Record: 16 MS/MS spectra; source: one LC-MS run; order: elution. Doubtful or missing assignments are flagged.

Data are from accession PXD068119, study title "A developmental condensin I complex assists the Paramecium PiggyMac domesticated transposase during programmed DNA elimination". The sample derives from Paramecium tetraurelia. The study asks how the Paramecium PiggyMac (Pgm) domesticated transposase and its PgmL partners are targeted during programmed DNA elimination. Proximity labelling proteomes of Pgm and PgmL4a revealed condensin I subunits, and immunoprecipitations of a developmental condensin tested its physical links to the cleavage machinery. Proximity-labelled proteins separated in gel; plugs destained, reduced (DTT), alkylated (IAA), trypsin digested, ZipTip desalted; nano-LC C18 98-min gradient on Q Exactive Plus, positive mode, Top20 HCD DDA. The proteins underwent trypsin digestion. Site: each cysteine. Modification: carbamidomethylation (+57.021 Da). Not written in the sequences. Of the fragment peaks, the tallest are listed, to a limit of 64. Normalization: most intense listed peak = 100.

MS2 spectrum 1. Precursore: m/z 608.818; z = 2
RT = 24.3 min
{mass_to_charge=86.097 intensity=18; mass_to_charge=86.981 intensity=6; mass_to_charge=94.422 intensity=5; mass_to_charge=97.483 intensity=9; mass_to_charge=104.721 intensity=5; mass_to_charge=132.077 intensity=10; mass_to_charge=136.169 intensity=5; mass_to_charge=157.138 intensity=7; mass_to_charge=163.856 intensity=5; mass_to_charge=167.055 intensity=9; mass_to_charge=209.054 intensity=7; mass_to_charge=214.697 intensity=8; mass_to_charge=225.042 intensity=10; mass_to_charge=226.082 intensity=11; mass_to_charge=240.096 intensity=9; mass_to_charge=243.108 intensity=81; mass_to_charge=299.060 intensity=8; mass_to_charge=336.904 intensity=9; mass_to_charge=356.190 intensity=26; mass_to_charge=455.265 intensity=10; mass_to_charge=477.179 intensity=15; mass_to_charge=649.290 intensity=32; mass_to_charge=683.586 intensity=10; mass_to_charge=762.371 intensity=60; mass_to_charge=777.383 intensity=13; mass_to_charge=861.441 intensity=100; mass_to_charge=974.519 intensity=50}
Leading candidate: NQIVITNDSGR (highly likely)
Calculated monoisotopic mass: 1215.6208 Da
Labelled peaks: 86.10 imm(L/I); 226.08 b2-17; 243.11 b2; 356.19 b3; 455.27 b4; 649.29 y6; 762.37 y7; 861.44 y8; 974.52 y9

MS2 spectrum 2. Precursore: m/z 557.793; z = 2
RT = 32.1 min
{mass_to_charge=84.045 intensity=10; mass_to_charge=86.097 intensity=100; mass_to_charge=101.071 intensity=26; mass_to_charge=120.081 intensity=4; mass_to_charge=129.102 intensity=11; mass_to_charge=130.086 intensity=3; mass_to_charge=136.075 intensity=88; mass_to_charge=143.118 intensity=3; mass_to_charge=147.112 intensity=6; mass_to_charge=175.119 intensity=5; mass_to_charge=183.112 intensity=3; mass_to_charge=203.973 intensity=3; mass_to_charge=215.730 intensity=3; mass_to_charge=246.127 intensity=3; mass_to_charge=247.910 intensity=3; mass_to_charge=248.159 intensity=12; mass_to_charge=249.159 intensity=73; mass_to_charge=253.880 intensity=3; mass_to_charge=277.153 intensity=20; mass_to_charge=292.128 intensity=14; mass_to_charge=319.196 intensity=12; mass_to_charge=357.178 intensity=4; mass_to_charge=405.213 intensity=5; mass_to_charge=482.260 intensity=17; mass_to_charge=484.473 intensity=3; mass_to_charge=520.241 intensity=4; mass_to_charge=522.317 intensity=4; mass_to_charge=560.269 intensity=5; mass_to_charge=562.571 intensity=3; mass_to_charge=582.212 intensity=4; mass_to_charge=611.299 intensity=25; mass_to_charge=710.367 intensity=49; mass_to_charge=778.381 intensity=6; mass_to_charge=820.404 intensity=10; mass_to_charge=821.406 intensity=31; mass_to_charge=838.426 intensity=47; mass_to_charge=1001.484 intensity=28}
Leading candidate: IYQVEYATK (almost certain)
Calculated monoisotopic mass: 1113.5706 Da
Labelled peaks: 84.05 imm(E-18); 86.10 imm(L/I); 101.07 imm(Q); 129.10 y1-18; 130.09 y1-17; 136.08 imm(Y); 147.11 y1; 248.16 y2; 249.16 a2; 277.15 b2; 292.13 internal YQ; 319.20 y3; 405.21 b3; 482.26 y4; 520.24 internal YQVE; 611.30 y5; 710.37 y6; 821.41 y7-17; 838.43 y7; 1001.48 y8

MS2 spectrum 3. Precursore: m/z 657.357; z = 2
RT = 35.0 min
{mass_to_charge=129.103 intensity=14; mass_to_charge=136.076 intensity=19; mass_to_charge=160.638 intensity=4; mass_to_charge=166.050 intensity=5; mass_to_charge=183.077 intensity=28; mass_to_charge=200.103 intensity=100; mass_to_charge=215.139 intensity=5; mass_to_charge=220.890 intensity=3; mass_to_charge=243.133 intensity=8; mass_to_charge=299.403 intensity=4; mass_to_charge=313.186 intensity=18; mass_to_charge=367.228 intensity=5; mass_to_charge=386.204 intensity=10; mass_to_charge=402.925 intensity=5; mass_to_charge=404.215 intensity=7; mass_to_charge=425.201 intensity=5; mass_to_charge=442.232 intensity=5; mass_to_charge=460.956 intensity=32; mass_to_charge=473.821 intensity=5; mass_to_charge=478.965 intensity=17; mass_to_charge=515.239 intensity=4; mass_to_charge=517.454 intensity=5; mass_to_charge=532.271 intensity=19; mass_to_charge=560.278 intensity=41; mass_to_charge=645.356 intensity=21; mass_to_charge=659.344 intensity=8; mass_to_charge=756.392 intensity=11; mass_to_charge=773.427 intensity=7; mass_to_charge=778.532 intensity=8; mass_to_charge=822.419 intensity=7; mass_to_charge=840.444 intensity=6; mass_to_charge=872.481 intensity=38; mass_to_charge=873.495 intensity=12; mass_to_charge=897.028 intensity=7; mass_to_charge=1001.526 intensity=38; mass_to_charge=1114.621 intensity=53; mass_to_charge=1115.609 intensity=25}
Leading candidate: AQLEVQIQEQK (almost certain)
Calculated monoisotopic mass: 1312.6987 Da
Labelled peaks: 129.10 y1-18; 183.08 b2-17; 200.10 b2; 215.14 internal LE-28; 243.13 internal LE; 313.19 b3; 386.20 y3-18; 404.22 y3; 425.20 b4-17; 442.23 b4; 515.24 y4-17; 532.27 y4; 645.36 y5; 756.39 y6-17; 773.43 y6; 872.48 y7; 1001.53 y8; 1114.62 y9

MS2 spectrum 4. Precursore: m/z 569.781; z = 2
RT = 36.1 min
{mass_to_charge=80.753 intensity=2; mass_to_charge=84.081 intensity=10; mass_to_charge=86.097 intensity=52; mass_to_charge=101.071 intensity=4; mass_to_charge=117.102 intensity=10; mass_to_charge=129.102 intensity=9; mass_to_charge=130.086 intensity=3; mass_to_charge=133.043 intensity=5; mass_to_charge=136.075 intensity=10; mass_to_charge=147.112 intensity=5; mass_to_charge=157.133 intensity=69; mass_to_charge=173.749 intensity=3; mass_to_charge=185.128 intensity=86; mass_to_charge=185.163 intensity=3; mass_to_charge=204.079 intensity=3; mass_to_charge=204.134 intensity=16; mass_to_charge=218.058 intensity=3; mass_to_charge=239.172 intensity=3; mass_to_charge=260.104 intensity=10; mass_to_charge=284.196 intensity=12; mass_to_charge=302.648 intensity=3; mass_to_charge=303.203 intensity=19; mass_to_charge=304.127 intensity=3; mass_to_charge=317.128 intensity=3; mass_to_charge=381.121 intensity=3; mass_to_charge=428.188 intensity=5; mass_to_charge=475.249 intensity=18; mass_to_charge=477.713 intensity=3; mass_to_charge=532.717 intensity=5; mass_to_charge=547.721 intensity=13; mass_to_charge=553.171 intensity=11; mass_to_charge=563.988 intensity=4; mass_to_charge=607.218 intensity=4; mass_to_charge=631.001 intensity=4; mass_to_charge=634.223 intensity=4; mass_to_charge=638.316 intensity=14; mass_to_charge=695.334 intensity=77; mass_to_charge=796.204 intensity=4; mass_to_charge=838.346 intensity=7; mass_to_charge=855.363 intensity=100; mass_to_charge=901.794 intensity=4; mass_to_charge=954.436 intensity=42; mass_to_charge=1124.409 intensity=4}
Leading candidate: ALVCGYGDVGK (almost certain)
Calculated monoisotopic mass: 1137.5488 Da | From protein: Adenosylhomocysteinase (GSPATT00004317001, A0BCF6)
Labelled peaks: 84.08 imm(K-17); 86.10 imm(L/I); 129.10 y1-18; 130.09 y1-17; 133.04 imm(C(cam)); 136.08 imm(Y); 147.11 y1; 157.13 a2; 185.13 b2; 204.13 y2; 218.06 internal CG; 260.10 internal VC; 284.20 b3; 303.20 y3; 317.13 internal VCG; 381.12 internal CGY; 428.19 y8^2; 475.25 y5; 638.32 y6; 695.33 y7; 838.35 y8-17; 855.36 y8; 954.44 y9

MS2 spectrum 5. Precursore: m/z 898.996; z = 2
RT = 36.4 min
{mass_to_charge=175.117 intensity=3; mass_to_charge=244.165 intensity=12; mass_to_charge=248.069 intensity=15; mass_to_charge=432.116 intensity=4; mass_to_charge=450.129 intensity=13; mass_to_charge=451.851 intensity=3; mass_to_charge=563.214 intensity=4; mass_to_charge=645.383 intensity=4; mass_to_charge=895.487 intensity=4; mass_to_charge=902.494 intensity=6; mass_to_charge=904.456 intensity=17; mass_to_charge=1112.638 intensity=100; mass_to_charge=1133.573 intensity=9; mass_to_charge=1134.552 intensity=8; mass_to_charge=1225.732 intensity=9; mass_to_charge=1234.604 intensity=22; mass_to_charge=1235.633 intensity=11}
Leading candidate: VASGEQLPLTQEQIKR (highly likely)
Calculated monoisotopic mass: 1795.9792 Da | From protein: Uncharacterized protein (GSPATT00001876001, A0D718)
Labelled peaks: 175.12 y1; 895.49 b9; 902.49 y7; 1112.64 y9; 1225.73 y10; 1235.63 b12-18
Probable co-eluting peptide: SCSDITTQAQCTSLPK (2+, m/z 898.91): 244.17 y2; 248.07 b2; 450.13 b4; 563.21 b5; 904.46 y8; 1234.60 y11

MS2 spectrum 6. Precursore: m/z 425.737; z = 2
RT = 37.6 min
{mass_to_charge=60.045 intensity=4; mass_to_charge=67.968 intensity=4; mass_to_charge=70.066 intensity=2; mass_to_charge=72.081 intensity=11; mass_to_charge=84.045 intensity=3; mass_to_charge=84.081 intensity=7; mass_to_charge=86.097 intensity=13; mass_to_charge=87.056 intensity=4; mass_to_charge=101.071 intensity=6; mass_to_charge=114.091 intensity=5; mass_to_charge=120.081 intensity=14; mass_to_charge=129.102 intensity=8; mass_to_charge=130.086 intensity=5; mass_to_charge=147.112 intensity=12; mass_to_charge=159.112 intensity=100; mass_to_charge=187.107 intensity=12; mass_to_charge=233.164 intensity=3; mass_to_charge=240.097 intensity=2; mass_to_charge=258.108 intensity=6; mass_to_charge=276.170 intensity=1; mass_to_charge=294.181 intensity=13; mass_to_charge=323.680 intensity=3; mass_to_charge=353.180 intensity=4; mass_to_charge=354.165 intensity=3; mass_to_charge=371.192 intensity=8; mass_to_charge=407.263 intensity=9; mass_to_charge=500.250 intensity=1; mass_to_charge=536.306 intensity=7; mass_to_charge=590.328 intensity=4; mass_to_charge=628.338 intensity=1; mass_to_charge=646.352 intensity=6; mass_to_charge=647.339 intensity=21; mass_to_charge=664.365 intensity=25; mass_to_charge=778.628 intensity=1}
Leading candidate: SVQELFK (almost certain)
Calculated monoisotopic mass: 849.4596 Da
Labelled peaks: 60.05 a1; 72.08 imm(V); 84.05 imm(E-18); 84.08 imm(K-17); 86.10 imm(L/I); 101.07 imm(Q); 120.08 imm(F); 129.10 y1-18; 130.09 y1-17; 147.11 y1; 159.11 a2; 187.11 b2; 240.10 internal QE-18; 258.11 internal QE; 276.17 y2-18; 294.18 y2; 323.68 y5-18^2; 353.18 internal QEL-18; 371.19 internal QEL; 407.26 y3; 536.31 y4; 646.35 y5-18; 647.34 y5-17; 664.37 y5

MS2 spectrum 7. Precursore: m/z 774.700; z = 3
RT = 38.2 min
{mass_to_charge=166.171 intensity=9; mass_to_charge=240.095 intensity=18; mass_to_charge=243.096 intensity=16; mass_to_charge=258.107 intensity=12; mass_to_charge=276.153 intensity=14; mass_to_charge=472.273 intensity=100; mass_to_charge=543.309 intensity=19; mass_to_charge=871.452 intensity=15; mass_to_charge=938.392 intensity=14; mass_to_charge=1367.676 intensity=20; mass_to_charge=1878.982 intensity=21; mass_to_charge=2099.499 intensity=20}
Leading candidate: [Acetyl]-AEQEQQQAPAAEQEQAAPVEK (highly likely)
Calculated monoisotopic mass: 2321.0771 Da
Labelled peaks: 240.10 internal EQ-18; 243.10 b2; 258.11 internal EQ; 276.15 y2; 472.27 y4; 543.31 y5; 871.45 y8; 938.39 b8-17; 1367.68 y13

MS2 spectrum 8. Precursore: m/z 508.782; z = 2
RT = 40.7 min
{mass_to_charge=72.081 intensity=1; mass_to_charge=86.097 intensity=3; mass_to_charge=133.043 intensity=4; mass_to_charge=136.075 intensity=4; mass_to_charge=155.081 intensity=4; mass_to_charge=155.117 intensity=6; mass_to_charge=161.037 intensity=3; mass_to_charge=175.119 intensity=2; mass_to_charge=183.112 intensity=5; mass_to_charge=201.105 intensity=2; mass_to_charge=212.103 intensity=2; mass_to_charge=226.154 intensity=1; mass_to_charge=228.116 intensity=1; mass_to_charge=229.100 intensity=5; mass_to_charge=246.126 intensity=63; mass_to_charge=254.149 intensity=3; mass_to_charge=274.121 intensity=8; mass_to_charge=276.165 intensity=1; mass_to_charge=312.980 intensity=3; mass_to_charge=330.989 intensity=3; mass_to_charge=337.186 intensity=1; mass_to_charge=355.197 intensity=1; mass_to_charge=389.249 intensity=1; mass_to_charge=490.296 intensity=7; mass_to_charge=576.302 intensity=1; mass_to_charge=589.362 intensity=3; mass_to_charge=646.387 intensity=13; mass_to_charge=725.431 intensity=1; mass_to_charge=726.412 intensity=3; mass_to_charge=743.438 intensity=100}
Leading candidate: CLPGVTITR (almost certain)
Calculated monoisotopic mass: 1015.5485 Da
Labelled peaks: 72.08 imm(V); 86.10 imm(L/I); 133.04 a1; 155.08 internal PG; 175.12 y1; 246.13 a2; 254.15 internal PGV; 274.12 b2; 276.17 y2; 355.20 internal PGVT; 389.25 y3; 490.30 y4; 589.36 y5; 646.39 y6; 725.43 y7-18; 726.41 y7-17; 743.44 y7

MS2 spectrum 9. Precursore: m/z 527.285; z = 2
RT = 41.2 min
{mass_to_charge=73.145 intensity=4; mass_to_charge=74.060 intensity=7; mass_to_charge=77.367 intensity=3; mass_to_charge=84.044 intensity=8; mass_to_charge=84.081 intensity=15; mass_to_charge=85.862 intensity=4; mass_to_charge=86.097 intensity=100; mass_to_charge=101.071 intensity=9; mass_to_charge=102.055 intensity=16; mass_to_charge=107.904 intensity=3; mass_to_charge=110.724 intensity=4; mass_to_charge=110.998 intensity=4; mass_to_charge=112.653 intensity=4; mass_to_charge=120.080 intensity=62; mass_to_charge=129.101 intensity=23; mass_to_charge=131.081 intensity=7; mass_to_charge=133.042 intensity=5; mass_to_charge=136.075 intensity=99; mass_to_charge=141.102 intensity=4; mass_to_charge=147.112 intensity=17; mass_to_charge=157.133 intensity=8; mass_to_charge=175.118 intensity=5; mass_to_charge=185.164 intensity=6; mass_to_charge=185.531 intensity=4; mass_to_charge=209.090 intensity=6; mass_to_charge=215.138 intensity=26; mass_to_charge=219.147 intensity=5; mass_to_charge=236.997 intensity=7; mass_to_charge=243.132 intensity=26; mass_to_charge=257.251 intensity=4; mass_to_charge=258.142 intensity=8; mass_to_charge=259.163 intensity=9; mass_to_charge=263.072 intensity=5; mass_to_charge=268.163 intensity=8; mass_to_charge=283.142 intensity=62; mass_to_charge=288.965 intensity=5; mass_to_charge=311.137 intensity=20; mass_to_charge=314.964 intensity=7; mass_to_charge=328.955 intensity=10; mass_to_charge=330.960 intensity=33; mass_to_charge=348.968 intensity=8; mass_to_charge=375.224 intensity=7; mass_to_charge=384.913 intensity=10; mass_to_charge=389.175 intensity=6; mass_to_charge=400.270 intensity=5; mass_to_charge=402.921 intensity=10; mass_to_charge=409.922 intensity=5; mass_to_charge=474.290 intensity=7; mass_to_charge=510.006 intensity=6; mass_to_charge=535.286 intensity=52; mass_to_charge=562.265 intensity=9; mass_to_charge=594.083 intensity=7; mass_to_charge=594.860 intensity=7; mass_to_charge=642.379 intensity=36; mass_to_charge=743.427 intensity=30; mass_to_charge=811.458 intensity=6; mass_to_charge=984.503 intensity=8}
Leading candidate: YFTPAVVEK (highly likely)
Calculated monoisotopic mass: 1052.5542 Da | From protein: Arginine kinase (GSPATT00017139001, A0DIA0)
Labelled peaks: 74.06 imm(T); 84.04 imm(E-18); 84.08 imm(K-17); 102.06 imm(E); 120.08 imm(F); 129.10 y1-18; 136.08 imm(Y); 147.11 y1; 258.14 y2-18; 268.16 internal PAV; 283.14 a2; 311.14 b2; 375.22 y3; 474.29 y4; 562.27 b5-18; 642.38 y6; 743.43 y7

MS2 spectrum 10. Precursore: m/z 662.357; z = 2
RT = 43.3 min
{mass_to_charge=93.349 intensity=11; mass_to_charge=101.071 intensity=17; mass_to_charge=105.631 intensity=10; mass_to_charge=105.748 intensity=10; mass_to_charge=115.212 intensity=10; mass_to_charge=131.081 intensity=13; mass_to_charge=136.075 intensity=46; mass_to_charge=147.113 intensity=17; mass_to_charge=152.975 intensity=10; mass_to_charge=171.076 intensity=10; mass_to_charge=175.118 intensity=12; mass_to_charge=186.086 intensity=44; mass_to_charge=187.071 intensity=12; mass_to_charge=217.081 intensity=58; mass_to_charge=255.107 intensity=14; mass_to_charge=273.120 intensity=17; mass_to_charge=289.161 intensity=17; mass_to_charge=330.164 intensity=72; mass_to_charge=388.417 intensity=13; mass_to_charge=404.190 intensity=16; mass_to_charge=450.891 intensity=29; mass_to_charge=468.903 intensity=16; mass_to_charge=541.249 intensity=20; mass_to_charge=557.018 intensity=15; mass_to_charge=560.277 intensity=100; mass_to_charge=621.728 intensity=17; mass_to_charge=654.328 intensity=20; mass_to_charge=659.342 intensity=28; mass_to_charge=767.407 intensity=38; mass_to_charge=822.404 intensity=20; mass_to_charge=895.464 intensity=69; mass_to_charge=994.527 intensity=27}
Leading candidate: SELVQLLHDNR (almost certain)
Calculated monoisotopic mass: 1322.6943 Da
Labelled peaks: 101.07 imm(Q); 175.12 y1; 217.08 b2; 289.16 y2; 330.16 b3; 404.19 y3; 541.25 y4; 654.33 y5; 767.41 y6; 895.46 y7; 994.53 y8

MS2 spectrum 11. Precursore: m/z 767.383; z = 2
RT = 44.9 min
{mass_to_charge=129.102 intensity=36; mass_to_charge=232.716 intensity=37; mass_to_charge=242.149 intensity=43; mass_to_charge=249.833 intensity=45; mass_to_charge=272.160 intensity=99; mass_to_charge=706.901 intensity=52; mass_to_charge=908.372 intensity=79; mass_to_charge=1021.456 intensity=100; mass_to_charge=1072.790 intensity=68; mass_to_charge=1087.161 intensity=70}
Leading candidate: SALLQLCEQQDTK (highly likely)
Calculated monoisotopic mass: 1532.7505 Da | From protein: RAP domain-containing protein (GSPATT00013473001, A0D4Q9)
Labelled peaks: 129.10 y1-18; 242.15 internal LQ; 272.16 b3; 908.37 y7; 1021.46 y8

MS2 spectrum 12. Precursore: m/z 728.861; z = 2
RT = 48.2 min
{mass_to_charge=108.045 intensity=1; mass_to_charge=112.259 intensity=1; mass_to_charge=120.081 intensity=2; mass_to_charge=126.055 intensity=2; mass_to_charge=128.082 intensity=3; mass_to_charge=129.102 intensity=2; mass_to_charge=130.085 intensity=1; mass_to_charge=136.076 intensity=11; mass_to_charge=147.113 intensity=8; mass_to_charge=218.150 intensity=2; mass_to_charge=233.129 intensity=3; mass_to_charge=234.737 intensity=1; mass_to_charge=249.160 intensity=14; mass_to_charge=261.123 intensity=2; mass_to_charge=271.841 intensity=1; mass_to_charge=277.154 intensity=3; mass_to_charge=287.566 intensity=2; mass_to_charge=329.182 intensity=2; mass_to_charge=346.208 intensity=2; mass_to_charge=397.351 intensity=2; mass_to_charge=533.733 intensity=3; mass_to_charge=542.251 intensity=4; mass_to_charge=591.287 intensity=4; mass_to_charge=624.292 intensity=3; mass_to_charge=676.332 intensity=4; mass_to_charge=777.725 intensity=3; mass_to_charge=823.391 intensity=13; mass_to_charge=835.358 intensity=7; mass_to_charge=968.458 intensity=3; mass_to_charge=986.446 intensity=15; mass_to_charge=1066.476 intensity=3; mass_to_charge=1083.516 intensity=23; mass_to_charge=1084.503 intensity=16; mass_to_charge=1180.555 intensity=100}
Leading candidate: IYPPYFSQDQAK (almost certain)
Calculated monoisotopic mass: 1455.7034 Da
Labelled peaks: 120.08 imm(F); 129.10 y1-18; 130.09 y1-17; 136.08 imm(Y); 147.11 y1; 218.15 y2; 233.13 internal YP-28; 249.16 a2; 261.12 internal YP; 277.15 b2; 329.18 y3-17; 346.21 y3; 542.25 y9^2; 676.33 y6; 823.39 y7; 968.46 y8-18; 986.45 y8; 1066.48 y9-17; 1083.52 y9; 1180.56 y10

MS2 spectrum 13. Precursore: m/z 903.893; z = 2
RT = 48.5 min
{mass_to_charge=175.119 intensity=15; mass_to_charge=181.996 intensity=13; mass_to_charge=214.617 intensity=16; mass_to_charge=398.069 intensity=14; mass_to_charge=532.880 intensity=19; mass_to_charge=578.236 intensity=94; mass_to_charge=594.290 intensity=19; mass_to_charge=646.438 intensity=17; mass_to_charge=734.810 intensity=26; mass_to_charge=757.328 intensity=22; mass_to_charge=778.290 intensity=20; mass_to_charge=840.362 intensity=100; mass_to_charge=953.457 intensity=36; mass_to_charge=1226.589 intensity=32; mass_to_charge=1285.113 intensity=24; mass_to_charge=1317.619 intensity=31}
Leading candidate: YSNSECIIYVGCGER (highly likely)
Calculated monoisotopic mass: 1805.7713 Da
Labelled peaks: 175.12 y1; 578.24 y5; 840.36 y7; 953.46 y8; 1226.59 y10

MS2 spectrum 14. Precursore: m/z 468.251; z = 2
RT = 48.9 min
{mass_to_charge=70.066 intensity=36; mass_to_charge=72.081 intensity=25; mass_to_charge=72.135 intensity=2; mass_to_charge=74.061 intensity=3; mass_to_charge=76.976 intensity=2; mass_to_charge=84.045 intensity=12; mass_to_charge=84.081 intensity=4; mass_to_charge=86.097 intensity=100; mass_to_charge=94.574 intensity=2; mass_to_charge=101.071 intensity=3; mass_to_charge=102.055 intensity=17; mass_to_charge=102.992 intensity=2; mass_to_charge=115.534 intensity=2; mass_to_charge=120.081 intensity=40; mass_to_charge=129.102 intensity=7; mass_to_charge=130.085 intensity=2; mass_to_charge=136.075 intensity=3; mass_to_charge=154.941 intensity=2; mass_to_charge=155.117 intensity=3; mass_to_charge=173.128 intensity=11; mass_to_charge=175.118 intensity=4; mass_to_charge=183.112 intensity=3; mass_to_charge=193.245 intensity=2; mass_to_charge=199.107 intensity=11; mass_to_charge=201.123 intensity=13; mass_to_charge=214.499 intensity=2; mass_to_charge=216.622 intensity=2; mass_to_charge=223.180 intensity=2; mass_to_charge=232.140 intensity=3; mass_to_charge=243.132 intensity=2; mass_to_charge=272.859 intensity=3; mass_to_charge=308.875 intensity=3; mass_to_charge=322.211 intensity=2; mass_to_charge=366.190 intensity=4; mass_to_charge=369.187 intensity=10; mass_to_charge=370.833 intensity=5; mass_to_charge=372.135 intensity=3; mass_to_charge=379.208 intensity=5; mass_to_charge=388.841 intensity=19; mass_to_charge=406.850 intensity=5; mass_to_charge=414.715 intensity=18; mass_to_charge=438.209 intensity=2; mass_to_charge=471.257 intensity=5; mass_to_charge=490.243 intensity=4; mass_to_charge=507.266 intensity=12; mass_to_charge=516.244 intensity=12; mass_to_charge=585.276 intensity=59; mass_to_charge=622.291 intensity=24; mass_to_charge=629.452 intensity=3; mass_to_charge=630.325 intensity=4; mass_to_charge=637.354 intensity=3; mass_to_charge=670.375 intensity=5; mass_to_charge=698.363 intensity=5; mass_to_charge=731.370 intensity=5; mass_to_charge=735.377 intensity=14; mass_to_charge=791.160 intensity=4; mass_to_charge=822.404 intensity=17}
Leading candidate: LSLDQFGR (almost certain)
Calculated monoisotopic mass: 934.4872 Da
Labelled peaks: 84.05 imm(Q-17); 86.10 imm(L/I); 101.07 imm(Q); 120.08 imm(F); 173.13 a2; 175.12 y1; 183.11 b2-18; 201.12 b2; 232.14 y2; 379.21 y3; 490.24 y4-17; 507.27 y4; 622.29 y5; 735.38 y6; 822.40 y7

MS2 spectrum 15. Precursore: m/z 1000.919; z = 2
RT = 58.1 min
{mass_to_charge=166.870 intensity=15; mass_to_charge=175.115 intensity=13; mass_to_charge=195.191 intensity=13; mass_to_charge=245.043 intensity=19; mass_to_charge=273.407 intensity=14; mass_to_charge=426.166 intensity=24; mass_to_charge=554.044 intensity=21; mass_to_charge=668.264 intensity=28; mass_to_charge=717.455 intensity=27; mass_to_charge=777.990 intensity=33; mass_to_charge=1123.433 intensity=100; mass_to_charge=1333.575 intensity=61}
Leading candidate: [Gln->pyro-Glu]-QNAENQPLPDEEDDEFK (about even)
Labelled peaks: 426.17 b4; 668.26 b6; 1123.43 y9; 1333.58 y11

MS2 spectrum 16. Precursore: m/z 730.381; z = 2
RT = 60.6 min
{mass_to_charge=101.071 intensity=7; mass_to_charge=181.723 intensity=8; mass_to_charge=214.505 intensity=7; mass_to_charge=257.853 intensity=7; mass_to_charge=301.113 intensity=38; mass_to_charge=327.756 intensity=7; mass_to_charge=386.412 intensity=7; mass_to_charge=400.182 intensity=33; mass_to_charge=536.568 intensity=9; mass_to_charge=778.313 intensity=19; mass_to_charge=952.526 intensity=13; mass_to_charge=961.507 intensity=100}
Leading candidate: DGQVVPGLNFAQSK (about even)
Labelled peaks: 101.07 imm(Q); 301.11 b3; 400.18 b4; 961.51 y9